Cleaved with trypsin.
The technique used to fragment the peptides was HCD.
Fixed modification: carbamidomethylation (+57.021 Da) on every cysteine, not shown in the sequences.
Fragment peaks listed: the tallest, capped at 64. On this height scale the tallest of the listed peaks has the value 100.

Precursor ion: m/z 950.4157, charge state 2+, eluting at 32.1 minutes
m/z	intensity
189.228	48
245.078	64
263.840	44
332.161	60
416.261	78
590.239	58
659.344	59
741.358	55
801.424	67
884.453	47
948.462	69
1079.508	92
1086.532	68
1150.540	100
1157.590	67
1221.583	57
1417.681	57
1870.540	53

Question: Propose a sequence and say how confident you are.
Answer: DESSPYAAMM[+15.9949]AAQDVAAR (0.98)

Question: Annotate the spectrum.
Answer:
- 1150.54: y11
- 1079.51: y10
- 416.26: y4
- 948.46: y9
- 801.42: y8
- 245.08: b2
- 332.16: internal PYA
- 659.34: y6
- 1221.58: y12
- 741.36: y14²⁺

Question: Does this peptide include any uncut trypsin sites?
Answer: None were missed.

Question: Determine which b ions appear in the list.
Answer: b2.

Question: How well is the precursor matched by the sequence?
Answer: Theoretical m/z = 950.4142, thus error = +1.6 ppm.

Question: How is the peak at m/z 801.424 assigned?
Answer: The ion y8 gives the peak at m/z 801.424; it corresponds to the last 8 residues (AAQDVAAR), charge 1+.